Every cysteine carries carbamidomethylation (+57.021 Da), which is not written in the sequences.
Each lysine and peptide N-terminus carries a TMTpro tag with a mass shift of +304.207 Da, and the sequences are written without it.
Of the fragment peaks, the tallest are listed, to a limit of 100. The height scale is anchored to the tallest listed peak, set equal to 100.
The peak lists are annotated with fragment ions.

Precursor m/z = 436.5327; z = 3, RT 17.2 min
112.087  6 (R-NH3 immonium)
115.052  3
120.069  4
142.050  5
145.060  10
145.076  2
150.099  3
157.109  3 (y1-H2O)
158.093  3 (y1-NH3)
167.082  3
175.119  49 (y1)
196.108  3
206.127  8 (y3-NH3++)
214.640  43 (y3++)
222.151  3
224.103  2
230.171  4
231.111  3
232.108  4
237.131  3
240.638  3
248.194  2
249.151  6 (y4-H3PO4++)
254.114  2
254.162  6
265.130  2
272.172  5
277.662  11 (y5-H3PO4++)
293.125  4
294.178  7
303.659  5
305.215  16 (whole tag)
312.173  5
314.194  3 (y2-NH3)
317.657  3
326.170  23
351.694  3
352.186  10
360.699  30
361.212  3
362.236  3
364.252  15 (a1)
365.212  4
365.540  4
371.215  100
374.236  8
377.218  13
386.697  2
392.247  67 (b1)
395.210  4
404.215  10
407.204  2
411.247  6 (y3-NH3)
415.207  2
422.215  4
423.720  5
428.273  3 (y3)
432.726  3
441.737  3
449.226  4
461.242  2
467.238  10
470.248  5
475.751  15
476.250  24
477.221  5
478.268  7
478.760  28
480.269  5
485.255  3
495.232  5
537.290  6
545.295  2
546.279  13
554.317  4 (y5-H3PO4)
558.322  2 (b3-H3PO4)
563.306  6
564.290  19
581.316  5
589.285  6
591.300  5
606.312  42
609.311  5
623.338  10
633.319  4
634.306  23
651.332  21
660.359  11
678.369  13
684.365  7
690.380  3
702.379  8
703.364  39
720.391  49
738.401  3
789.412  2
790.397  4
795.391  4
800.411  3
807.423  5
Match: SPS(ph)GS(ph)PRR, 0.50; alternatively S(ph)PSGS(ph)PRR, 0.50
Protein match: Serine/arginine-rich splicing factor 7 (SRSF7, Q16629) | Location: 223-230 | Protein's organism: Homo sapiens

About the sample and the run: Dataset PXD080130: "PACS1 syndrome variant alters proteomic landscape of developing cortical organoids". Organism: Homo sapiens. The sample: material: cortical organoids. Digest: trypsin. Mass spectrometer Orbitrap Fusion Lumos, fragmentation HCD.